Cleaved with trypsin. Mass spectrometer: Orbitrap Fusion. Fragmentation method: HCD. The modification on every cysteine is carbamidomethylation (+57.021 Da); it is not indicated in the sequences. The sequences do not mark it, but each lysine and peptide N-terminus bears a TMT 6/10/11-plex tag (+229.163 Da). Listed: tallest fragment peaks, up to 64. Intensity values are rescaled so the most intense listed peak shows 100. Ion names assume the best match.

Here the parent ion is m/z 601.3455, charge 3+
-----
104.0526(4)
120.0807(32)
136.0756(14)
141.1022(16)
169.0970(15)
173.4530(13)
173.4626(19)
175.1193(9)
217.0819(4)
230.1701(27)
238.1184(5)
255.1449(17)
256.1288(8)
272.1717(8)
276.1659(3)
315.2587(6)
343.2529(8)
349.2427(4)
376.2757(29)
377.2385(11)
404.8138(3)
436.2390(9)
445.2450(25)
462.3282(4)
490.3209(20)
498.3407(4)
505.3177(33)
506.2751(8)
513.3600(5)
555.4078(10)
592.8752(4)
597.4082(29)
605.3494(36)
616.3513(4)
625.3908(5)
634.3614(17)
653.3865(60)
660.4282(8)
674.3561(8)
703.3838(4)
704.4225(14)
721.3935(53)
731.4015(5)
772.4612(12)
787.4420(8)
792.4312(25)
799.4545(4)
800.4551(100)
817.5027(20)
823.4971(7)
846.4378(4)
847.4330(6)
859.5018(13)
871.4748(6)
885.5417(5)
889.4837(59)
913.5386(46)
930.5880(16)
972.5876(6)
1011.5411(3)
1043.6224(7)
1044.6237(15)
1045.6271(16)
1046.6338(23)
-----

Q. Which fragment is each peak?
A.
| m/z | ion |
|---|---|
| 800.4551 | b4 |
| 653.3865 | b3 |
| 889.4837 | y6 |
| 721.3935 | y4 |
| 913.5386 | b5 |
| 505.3177 | y2 |
| 120.0807 | immonium F |
| 376.2757 | y1 |
| 230.1701 | intact tag |
| 445.2450 | y6²⁺ |
| 792.4312 | y5 |
| 490.3209 | b2 |
| 634.3614 | y3 |
| 141.1022 | PA-CO internal |
| 169.0970 | PA internal |
| 136.0756 | immonium Y |
| 772.4612 | a4 |
| 377.2385 | b1 |
| 436.2390 | y6-H2O²⁺ |
| 256.1288 | PAS internal |
| 871.4748 | y6-H2O |
| 238.1184 | PAS-H2O internal |
| 885.5417 | a5 |
| 625.3908 | a3 |
| 703.3838 | y4-H2O |
| 616.3513 | y3-H2O |
| 217.0819 | SE internal |
| 462.3282 | a2 |
| 349.2427 | a1 |

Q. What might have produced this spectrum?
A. FLYFLPASEEK
Confidence: 99%
Could also be: none found
Likely also present: IFDVLLPR (2+, m/z 601.38): y1 175.1193, y2 272.1717, y4 498.3407, y5 597.4082, b3 605.3494, b4 704.4225, b5 817.5027, y7 859.5018, b6 930.5880